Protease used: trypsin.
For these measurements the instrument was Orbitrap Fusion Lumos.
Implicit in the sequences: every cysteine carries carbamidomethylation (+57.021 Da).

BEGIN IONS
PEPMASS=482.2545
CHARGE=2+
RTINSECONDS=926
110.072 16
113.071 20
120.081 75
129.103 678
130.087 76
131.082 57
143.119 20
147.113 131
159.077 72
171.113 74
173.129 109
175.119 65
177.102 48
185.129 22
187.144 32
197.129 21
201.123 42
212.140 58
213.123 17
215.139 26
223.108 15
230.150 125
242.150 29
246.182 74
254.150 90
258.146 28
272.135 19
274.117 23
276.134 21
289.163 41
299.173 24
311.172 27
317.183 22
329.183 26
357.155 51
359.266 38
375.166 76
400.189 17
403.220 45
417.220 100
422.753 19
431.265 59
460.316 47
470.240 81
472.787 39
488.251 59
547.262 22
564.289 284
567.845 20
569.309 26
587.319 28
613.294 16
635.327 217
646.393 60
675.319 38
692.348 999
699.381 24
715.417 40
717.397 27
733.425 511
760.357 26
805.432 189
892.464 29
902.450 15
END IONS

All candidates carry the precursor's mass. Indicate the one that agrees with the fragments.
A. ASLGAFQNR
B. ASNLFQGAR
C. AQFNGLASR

ASLGAFQNR, labeled A. b and y ions matched: 11 for A, 5 for B and 2 for C.

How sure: almost certain, 99%
Explained peaks: 692.348: y6 | 564.289: y4 | 635.327: y5 | 805.432: y7 | 173.129: internal-SL-CO | 417.220: y3 | 254.150: b3-H2O | 120.081: imm F | 171.113: internal-LG | 159.077: b2 | 175.119: y1 | 131.082: a2 | 403.220: y7++ | 201.123: internal-SL | 289.163: y2 | 675.319: y6-NH3 | 892.464: y8 | 242.150: internal-LGA | 258.146: internal-SLG | 311.172: b4-H2O | 329.183: b4 | 547.262: y4-NH3 | 276.134: internal-FQ | 143.119: internal-LG-CO | 272.135: y2-NH3
Another precursor seems to contribute: TKSWTLVK (2+, m/z 481.79): 147.113: y1 | 230.150: b2 | 246.182: y2 | 317.183: b3 | 359.266: y3 | 460.316: y4 | 646.393: y5 | 717.397: b6 | 733.425: y6